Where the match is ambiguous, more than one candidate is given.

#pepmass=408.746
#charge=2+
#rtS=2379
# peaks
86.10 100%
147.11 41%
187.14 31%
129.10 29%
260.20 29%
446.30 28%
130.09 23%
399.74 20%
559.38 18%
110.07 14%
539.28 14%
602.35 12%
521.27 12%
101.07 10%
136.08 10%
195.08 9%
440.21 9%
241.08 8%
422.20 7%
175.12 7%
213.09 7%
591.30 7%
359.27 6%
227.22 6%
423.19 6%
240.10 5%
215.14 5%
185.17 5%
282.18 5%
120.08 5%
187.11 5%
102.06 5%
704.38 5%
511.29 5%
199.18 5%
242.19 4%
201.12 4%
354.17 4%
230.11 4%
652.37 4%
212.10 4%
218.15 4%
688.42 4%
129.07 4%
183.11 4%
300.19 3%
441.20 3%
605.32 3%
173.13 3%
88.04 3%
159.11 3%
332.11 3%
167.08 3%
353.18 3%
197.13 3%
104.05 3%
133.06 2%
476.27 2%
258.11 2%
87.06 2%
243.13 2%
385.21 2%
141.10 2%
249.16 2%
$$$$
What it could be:
1) QELSVLK (almost certain, 99%)
PTMs: none | Formula: C36H65N9O12 | Explained intensity: 68% | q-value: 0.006
Labelled peaks: 147.11: y1, 260.20: y2, 359.27: y3, 446.30: y4, 559.38: y5, 688.42: y6, 258.11: b2, 129.10: y1-H2O, 130.09: y1-NH3, 242.19: y2-H2O, 215.14: y4-NH3++, 240.10: b2-H2O, 241.08: b2-NH3, 353.18: b3-H2O, 354.17: b3-NH3, 440.21: b4-H2O, 441.20: b4-NH3, 539.28: b5-H2O, 652.37: b6-H2O, 101.07: a1, 230.11: a2, 399.74: p-H2O++, 159.11: int(SV-CO), 173.13: int(LS-CO), 183.11: int(LS-H2O), 187.11: int(SV), 201.12: int(LS), 243.13: int(EL), 282.18: int(LSV-H2O), 300.19: int(LSV), 86.10: immonium L/I, 102.06: immonium E

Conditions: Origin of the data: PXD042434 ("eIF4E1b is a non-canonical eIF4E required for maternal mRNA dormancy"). Biological source: Danio rerio. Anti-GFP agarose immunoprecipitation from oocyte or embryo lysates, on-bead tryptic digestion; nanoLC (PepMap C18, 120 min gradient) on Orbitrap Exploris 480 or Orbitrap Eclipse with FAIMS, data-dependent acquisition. Proteolysis was carried out with trypsin. Tandem mass spectra were obtained by HCD.